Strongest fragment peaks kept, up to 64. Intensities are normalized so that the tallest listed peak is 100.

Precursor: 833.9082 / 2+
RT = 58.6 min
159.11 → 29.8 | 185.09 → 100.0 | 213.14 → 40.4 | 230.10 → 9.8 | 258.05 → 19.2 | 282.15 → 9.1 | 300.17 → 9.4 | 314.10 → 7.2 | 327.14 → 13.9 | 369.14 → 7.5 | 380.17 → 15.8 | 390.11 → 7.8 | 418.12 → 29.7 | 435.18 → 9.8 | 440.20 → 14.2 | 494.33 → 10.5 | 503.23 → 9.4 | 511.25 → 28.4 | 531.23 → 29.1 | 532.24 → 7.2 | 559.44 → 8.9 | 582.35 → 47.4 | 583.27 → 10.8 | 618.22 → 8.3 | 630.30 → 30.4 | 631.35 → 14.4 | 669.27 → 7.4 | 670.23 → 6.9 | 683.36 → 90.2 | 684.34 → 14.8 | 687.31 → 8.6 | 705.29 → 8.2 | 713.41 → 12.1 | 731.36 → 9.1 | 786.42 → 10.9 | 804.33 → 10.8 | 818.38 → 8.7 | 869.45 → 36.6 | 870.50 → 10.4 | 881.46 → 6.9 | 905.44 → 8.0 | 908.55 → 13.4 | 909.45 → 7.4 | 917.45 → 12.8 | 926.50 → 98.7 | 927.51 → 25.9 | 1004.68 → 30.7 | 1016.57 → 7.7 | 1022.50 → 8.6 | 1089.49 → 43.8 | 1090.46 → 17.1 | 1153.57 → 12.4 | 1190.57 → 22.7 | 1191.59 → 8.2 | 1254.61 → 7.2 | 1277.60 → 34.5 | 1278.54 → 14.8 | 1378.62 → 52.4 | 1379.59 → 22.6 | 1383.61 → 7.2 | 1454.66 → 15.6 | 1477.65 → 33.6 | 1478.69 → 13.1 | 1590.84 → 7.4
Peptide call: IVAETMNNYLFGER(+10)
Confidence: secure
Mods: a heavy SILAC label on R14 | Theoretical neutral mass: 1665.8060 Da | Share of listed intensity explained: 25% | Cleavages seen: 7 of 13 | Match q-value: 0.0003
Assigned peaks: 314.10 y2 | 908.55 y7 | 1022.50 y8 | 1153.57 y9 | 1254.61 y10 | 1383.61 y11 | 1454.66 y12 | 213.14 b2 | 683.36 y11-H2O^2 | 731.36 a7 | 185.09 y1 or a2 | 909.45 y7+i

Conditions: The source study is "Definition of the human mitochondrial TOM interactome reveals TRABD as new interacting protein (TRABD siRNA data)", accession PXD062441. Source organism: Homo sapiens. The sample: strain: HEK293 Flp-In T-REx; material: whole cell lysate; medium: SILAC DMEM high glucose with 10% dialyzed FBS; time: 72 h after siRNA transfection; silac mix: TRABD siRNA versus non-targeting siRNA. The protease used was trypsin. The spectra come from Orbitrap Ascend, and fragmentation was by HCD. Expect fragment mass errors of up to 0.5 m/z.